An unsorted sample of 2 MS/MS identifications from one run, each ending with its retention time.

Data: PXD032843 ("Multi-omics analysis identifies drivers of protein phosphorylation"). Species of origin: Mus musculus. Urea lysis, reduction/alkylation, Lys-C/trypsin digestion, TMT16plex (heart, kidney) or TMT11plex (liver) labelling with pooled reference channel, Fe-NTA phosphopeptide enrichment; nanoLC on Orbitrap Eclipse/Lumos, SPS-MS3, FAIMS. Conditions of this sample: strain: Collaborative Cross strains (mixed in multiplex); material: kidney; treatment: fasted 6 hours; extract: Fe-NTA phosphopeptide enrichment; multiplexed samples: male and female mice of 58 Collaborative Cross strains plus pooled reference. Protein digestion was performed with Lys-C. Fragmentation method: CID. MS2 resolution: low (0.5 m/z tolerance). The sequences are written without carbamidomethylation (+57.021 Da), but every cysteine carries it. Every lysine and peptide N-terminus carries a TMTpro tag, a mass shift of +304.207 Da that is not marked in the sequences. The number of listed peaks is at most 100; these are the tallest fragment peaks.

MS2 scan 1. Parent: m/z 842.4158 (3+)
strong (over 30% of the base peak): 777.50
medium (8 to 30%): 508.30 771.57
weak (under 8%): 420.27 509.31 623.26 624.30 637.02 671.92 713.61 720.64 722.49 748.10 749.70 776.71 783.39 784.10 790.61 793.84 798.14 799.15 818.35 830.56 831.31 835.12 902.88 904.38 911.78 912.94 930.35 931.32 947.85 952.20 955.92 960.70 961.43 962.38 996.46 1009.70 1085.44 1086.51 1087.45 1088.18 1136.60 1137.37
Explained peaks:
508.30 y2 +GK
623.26 y3 +D
420.27 b1 +D
831.31 b5
1086.51 b8 +VGV
1009.70 b15++
818.35 y5-NH3
911.78 y14-H3PO4++
960.70 b15-H3PO4++
509.31 y2 iso1
624.30 y3 iso1
1087.45 b8 iso1
Likeliest peptide: DQGPEVGVS(+79.97)NRS(+79.97)LVDGK
Match probability: 99%
Recorded at 38.6 min

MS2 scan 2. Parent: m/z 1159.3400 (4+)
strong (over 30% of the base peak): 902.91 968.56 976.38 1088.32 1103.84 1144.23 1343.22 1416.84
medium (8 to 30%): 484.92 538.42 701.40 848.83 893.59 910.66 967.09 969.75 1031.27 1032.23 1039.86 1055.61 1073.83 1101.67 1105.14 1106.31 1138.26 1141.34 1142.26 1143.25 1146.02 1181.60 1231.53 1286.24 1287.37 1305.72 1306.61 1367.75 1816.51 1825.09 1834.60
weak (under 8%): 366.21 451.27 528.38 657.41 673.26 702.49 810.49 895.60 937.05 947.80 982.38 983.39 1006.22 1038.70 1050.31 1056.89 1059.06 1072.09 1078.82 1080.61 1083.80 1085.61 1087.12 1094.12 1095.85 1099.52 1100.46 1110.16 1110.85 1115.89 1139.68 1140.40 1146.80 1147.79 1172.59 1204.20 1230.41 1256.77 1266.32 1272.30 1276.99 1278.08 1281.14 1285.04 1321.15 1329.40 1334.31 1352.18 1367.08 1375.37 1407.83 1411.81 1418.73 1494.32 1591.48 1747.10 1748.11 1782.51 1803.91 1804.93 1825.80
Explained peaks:
451.27 y1 +K
538.42 y2 +S
701.40 y3 +Y
968.56 y6 +PGL
484.92 y6++
1055.61 y7 +S
528.38 y7++
1305.72 y9 +YS
1418.73 y10 +I
1803.91 y15
902.91 y15++
976.38 y16++ +M(+15.99)
1287.37 y22++
1080.61 b4
810.49 b8++
910.66 b10++ +EA
967.09 b11++ +L
1088.32 b13++ +EL
1286.24 b17++
1103.84 b14-H3PO4++
1367.08 b19-H3PO4++
1825.09 b28-H2O++
702.49 y3 iso1
969.75 y6 iso1
1306.61 y9 iso1
1804.93 y15 iso1
Likeliest peptide: KLDDQS(+79.97)EDEALELEGPLIM(+15.99)PGSGSIYSSPGLYSK
Match probability: 98%
Recorded at 91.8 min